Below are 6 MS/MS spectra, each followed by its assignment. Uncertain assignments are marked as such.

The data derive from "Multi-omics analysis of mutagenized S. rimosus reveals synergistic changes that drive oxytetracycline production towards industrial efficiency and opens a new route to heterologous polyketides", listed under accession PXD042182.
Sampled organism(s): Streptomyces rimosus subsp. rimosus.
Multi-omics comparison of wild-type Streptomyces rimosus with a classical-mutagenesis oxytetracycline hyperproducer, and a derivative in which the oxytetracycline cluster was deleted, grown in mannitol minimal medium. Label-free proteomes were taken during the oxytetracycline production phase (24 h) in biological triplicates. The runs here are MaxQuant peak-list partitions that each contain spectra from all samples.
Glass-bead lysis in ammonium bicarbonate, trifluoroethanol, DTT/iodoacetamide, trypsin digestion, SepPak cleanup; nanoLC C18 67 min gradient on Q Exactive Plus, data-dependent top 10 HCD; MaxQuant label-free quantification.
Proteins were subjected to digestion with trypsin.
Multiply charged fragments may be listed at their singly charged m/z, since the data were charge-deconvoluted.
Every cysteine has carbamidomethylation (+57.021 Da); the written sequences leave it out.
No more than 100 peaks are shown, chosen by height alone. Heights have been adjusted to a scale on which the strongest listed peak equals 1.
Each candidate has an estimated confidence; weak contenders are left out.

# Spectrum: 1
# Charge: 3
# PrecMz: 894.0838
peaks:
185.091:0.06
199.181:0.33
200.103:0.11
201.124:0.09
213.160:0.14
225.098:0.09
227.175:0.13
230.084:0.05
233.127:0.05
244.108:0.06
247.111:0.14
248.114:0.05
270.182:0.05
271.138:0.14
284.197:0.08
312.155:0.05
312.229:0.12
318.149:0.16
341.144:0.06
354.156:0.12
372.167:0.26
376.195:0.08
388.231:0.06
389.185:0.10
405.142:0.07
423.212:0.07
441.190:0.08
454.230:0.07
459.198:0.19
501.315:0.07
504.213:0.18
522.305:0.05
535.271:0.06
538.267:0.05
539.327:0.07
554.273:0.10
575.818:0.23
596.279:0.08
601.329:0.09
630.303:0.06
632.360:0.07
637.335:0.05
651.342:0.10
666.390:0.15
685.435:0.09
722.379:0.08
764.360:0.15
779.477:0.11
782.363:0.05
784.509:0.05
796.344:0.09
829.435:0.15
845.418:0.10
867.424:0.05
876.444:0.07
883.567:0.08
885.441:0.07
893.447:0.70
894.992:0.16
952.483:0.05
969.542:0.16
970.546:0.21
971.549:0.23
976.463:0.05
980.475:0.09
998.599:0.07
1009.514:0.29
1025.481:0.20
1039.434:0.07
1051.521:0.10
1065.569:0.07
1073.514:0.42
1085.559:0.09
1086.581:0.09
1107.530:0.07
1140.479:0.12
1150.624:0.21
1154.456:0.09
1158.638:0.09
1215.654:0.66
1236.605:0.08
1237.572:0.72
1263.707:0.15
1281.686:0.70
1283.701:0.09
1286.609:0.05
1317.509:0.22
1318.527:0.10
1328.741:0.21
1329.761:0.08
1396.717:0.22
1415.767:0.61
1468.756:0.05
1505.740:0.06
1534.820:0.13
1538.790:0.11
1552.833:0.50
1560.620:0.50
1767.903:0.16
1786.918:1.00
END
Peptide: ASLHEIAEEAGEPSWPMPM(+15.99)PSELR (moderate, 80%); or ASLHEIAEEAGEPSWPM(+15.99)PMPSELR (very weak, 10%)
These differ only in where the modification sits.
Peak annotations (top candidate):
mz,ion
1237.572,b12
1073.514,y9
1009.514,y9-CH4SO
1051.521,b10
845.418,y7
651.342,b6
980.475,b9
601.329,y5
722.379,b7
423.212,y7++
630.303,y10++
538.267,b5
976.463,y8

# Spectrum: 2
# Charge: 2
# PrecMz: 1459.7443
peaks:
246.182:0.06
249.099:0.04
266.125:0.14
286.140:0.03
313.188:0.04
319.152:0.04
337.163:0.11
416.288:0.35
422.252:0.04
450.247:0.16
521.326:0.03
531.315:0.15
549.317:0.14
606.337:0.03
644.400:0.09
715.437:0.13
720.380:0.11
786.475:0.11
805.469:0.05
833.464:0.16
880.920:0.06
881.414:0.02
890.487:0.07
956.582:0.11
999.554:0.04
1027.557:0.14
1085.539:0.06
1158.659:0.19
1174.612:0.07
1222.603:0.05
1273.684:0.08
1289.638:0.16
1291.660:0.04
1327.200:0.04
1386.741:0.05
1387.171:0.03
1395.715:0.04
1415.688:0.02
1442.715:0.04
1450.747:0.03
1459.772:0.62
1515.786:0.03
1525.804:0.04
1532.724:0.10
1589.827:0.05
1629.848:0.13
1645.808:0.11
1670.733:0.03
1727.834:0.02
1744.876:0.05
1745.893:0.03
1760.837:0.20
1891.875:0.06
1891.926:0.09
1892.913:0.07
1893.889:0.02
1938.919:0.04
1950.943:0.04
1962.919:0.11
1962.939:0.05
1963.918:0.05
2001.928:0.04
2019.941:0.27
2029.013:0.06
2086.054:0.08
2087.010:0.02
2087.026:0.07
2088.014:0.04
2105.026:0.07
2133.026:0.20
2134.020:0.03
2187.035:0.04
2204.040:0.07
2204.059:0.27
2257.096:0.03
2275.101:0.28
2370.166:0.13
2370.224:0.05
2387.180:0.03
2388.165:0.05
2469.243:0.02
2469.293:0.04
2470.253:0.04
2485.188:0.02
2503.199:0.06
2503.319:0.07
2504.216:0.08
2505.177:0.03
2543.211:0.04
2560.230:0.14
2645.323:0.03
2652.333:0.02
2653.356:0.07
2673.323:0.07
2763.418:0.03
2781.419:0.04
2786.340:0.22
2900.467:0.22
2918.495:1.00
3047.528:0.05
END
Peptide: HQAIVGNIGHFDNEIDMAGLAAIDGIVK (very strong, 99%)
Peak annotations:
mz,ion
2918.495,p
416.288,y4
2275.101,b22
2019.941,b19
2204.059,b21
1760.837,b16
2133.026,b20
1158.659,y12
833.464,b8
450.247,b4
1289.638,b12
531.315,y5
1027.557,b10
266.125,b2
549.317,b5
2560.230,b25
1629.848,y16
2370.166,y23
715.437,y7
786.475,y8
1645.808,b15
337.163,b3
1962.919,b18
956.582,y10
720.380,b7
1532.724,b14
644.400,y6
2086.054,y20
1273.684,y13
2504.216,b24 isotope
2673.323,b26
890.487,b9
2653.356,y26
1174.612,b11
2105.026,a20
2503.199,b24
246.182,y2
2029.013,y19
880.920,b16++
1891.875,b17
1963.918,b18 isotope
1744.876,y17
805.469,a8
2187.035,b21-NH3
2543.211,b25-NH3
999.554,a10
2781.419,y27
249.099,b2-NH3
313.188,internal-QAI
422.252,a4
319.152,b3-H2O
1327.200,y26++
2001.928,b19-H2O
2470.253,y24 isotope
1291.660,y25++
1745.893,y17 isotope
606.337,b6
2645.323,a26
2134.020,b20 isotope
1450.747,p-H2O++
2257.096,b22-H2O
286.140,internal-IDG
2763.418,y27-H2O
2469.243,y24
2485.188,b24-H2O

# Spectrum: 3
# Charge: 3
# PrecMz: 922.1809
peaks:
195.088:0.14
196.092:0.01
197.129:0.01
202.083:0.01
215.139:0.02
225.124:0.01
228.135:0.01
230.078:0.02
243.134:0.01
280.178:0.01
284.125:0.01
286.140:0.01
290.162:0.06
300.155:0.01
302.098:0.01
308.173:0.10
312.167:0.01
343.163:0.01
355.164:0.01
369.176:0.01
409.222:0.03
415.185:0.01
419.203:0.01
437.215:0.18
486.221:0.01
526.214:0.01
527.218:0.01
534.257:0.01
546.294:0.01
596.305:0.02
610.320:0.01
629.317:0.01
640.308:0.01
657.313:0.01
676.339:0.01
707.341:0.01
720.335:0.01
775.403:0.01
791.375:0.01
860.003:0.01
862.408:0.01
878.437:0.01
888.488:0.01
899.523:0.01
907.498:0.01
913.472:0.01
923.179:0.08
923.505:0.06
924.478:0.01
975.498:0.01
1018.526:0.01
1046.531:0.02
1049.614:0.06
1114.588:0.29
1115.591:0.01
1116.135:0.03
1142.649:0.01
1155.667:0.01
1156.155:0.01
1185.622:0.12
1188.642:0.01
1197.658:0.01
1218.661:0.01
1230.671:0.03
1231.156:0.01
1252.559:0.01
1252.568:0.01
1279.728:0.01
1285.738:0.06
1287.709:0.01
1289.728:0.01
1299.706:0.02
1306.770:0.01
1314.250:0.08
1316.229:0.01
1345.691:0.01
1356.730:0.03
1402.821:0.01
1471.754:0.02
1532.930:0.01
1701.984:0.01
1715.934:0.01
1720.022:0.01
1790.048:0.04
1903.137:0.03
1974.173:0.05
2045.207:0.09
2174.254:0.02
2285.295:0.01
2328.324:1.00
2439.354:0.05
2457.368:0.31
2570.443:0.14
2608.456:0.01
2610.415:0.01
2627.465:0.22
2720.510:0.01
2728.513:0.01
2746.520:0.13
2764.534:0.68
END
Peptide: HGIEPGEAALAWLLTRPGVTGPIVGPR (strong, 90%)
Peak annotations:
mz,ion
2328.324,y23
2764.534,p
2457.368,y24
2627.465,y26
437.215,b4
195.088,b2
2570.443,y25
308.173,b3
2045.207,y20
1314.250,y26++
290.162,b3-H2O
1285.738,y25++
1049.614,y11
2439.354,y24-H2O
1974.173,y19
1790.048,y17
1903.137,y18
1116.135,y22++
409.222,a4
2174.254,y21
1046.531,b11
215.139,internal-LT
1156.155,y23-NH3++
1289.728,y13-NH3
1155.667,y23-H2O++
243.134,internal-IE
1715.934,b16
720.335,b7
860.003,y16++
1402.821,y14-NH3
196.092,b2 isotope
280.178,a3
791.375,b8
197.129,internal-LT-H2O
1532.930,y15
419.203,b4-H2O
300.155,internal-GIE
225.124,internal-IE-H2O
312.167,y3-NH3
284.125,internal-EPG
355.164,internal-PGEA
1701.984,y16-NH3
975.498,b10
1345.691,b13
862.408,b9
1306.770,y13

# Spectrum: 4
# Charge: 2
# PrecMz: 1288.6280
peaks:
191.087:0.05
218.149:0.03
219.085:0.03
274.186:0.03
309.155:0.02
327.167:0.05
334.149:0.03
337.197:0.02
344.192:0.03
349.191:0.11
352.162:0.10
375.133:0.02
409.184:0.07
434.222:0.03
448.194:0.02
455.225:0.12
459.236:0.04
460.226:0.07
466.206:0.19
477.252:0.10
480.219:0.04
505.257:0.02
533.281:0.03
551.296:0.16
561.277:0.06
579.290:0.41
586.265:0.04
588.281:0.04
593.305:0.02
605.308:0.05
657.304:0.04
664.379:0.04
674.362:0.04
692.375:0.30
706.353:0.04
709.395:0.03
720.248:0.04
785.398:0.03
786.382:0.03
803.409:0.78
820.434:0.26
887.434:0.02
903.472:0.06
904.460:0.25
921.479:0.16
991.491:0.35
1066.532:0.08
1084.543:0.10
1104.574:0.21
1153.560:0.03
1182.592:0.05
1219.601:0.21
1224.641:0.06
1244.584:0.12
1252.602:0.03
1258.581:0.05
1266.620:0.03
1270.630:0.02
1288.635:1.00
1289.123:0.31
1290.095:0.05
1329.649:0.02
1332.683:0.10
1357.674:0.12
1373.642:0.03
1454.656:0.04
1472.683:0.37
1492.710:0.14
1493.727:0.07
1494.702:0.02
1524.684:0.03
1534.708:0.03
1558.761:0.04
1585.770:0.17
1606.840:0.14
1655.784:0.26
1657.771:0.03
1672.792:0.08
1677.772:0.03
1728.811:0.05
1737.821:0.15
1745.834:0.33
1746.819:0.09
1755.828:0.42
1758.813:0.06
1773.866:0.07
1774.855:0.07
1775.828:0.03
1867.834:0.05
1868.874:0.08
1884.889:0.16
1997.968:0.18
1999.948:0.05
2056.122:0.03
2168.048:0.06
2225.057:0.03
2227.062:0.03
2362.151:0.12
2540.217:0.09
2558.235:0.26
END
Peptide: VDHGGILQTYCIDISTPTQQMAK (very strong, 99%)
Peak annotations:
mz,ion
1288.635,p++
803.409,y7
1755.828,b16-H2O
579.290,b6
1472.683,b13
991.491,y9
692.375,b7
820.434,b8
1655.784,y14
904.460,y8
1219.601,y11
1104.574,y10
466.206,b5
1997.968,y17
1585.770,b14
921.479,b9
551.296,a6
1884.889,y16
1492.710,y13
2362.151,y21
1244.584,b11
1357.674,b12
455.225,internal-PTQQ
349.191,y3
477.252,y4
352.162,b3
1084.543,b10
1332.683,y12
1672.792,b15
1066.532,b10-H2O
409.184,b4
1774.855,b16 isotope
460.226,y4-NH3
1773.866,b16
903.472,b9-H2O
561.277,b6-H2O
327.167,internal-PTQ
605.308,y5
588.281,y5-NH3
459.236,y4-H2O
657.304,internal-PTQQMA
586.265,internal-PTQQM
664.379,a7
706.353,y6
674.362,b7-H2O
218.149,y2
785.398,y7-H2O
786.382,y7-NH3
334.149,b3-H2O
309.155,internal-PTQ-H2O
887.434,b16++
448.194,b5-H2O

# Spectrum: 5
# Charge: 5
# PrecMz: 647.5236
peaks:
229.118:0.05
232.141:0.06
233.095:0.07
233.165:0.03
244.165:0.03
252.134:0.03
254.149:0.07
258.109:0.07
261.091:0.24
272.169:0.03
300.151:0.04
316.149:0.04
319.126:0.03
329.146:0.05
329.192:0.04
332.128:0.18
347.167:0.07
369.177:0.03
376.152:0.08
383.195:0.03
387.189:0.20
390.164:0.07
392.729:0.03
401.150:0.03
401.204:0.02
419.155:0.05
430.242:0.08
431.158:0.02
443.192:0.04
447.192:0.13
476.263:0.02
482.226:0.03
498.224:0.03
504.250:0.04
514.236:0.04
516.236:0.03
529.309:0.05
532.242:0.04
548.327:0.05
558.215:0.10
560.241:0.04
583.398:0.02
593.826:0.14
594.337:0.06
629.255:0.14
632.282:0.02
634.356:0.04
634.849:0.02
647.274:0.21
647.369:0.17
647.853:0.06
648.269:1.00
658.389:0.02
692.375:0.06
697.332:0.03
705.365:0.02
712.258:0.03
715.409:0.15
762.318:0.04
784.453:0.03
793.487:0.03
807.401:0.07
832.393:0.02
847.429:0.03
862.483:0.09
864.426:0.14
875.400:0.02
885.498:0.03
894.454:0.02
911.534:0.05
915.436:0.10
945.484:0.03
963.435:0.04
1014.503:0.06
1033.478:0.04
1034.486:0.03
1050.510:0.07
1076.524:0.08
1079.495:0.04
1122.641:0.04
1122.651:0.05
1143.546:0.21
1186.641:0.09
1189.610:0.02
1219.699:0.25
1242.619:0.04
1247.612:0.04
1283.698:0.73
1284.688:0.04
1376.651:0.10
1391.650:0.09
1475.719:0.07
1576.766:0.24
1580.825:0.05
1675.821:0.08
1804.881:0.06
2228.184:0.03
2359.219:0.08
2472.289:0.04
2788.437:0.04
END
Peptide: DPYAPSMIMVTHHVEEIPPGFTHVLM(+15.99)IR (strong, 90%)
Peak annotations:
mz,ion
1283.698,y11
1219.699,y11-CH4SO
593.826,y10++
447.192,b4
1186.641,y10
2359.219,y20
376.152,b3
548.327,y4
762.318,b7
1122.641,y10-CH4SO
2472.289,y21
392.729,y6++
885.498,y7
2228.184,y19
784.453,y6
252.134,internal-PPG
583.398,y5-CH4SO
875.400,b8

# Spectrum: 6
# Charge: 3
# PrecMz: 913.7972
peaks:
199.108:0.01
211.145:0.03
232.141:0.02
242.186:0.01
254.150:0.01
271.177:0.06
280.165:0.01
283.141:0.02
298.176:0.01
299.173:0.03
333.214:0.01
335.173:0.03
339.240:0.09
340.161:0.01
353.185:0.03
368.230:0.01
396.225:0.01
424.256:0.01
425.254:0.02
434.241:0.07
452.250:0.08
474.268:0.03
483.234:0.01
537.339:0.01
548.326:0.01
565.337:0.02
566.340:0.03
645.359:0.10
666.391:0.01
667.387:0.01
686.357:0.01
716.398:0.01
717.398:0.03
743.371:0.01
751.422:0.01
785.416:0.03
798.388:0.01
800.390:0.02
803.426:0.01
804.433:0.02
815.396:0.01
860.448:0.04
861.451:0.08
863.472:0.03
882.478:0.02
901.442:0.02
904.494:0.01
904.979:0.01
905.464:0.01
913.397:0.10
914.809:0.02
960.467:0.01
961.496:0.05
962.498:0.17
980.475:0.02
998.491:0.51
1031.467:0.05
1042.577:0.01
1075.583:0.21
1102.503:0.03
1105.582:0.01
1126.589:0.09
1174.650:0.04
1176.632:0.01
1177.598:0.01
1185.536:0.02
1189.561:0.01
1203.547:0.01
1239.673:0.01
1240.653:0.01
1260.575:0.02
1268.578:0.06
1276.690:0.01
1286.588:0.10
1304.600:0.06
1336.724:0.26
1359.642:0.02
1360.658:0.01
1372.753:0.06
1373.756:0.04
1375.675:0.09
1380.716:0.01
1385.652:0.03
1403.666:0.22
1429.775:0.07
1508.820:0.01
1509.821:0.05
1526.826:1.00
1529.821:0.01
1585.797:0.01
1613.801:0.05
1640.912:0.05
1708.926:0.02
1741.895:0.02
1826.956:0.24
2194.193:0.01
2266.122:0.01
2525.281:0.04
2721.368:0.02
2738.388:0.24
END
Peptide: VDESDRITDATTVPLKPTGGPDLEGR (very strong, 99%)
Peak annotations:
mz,ion
998.491,y10
1336.724,y13
1403.666,b13
1286.588,b12-H2O
1375.675,a13
1126.589,y11
339.240,internal-PLK
1304.600,b12
1031.467,b9
961.496,b18-H2O++
1613.801,b15
2525.281,y24
474.268,y4
1385.652,b13-H2O
1102.503,b10
901.442,y9
800.390,y8
1741.895,b16
1185.536,b11-H2O
980.475,y10-H2O
1708.926,y17
232.141,y2
537.339,internal-PLKPT
1239.673,y12
2194.193,y21
2266.122,b22
743.371,y7
1203.547,b11
298.176,internal-TVP
815.396,b7
280.165,internal-TVP-H2O